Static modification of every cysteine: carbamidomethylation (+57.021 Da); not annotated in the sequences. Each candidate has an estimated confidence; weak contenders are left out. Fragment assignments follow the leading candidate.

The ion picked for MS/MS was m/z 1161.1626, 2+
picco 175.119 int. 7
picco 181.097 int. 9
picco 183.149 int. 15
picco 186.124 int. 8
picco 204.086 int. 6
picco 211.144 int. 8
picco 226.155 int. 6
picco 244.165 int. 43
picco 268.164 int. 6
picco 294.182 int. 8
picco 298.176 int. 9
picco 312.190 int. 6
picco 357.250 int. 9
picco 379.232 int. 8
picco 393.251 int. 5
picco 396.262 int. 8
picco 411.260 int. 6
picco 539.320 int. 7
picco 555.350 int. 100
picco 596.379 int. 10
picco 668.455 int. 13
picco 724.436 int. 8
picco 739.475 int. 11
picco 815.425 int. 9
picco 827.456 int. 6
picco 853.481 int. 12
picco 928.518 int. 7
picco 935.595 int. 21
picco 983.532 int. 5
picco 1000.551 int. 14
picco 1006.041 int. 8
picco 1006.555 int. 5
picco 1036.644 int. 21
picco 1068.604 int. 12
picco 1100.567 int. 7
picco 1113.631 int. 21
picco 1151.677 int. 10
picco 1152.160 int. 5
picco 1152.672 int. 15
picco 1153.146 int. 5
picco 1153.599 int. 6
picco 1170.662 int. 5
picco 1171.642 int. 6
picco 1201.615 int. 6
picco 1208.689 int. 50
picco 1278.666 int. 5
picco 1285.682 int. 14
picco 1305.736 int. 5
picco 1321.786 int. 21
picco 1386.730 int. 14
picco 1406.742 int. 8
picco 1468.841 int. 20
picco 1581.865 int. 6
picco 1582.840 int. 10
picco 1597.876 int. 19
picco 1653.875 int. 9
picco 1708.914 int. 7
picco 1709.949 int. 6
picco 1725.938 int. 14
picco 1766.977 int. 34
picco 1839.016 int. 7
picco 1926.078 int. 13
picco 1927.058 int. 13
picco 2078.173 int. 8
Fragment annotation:
y2 +PK: 244.165
y3 +L: 357.250
y5 +PT: 555.350
y7 +AL: 739.475
y9 +PV: 935.595
y10 +T: 1036.644
y11 +D: 1151.677
y12 +G: 1208.689
y13 +L: 1321.786
y14 +F: 1468.841
y15 +E: 1597.876
y16 +Q: 1725.938
y17 +L: 1839.016
y18 +S: 1926.078
y20(2+) +PI: 1068.604
b2 +GK: 186.124
b4 +PI: 396.262
b6 +SL: 596.379
b7 +Q: 724.436
b8 +E: 853.481
b9 +F: 1000.551
b10 +L: 1113.631
b11 +G: 1170.662
b12 +D: 1285.682
b13 +T: 1386.730
b15 +PV: 1582.840
b16 +A: 1653.875
b16(2+): 827.456
b17 +L: 1766.977
b20 +PTL: 2078.173
y2-H2O: 226.155
y16-NH3: 1708.914
b4-NH3: 379.232
b9-NH3: 983.532
precursor-H2O(2+): 1152.160
internal PI-CO: 183.149
internal PI: 211.144
internal PVA: 268.164
internal LPT-H2O: 294.182
internal PIS: 298.176
internal LPT: 312.190
internal PISL: 411.260
internal PISLQ: 539.320
Proposed peptide: GKPISLQEFLGDTPVALPTLPK
Certainty: near certain, 99%
Molecular formula: C108H177N25O31 | Error: +2.8 ppm | Explained intensity: 81% | Backbone bonds with an ion: 16 of 21 | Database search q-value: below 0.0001 | Protein match: RRM domain-containing protein (100115497, A0A7M7M6K2) | Protein's organism: Nasonia vitripennis

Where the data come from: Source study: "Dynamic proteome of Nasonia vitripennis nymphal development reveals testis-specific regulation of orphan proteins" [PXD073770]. The biological source of the sample is Nasonia vitripennis. Proteins were cut into peptides with trypsin. Instrument for these spectra: Q Exactive HF.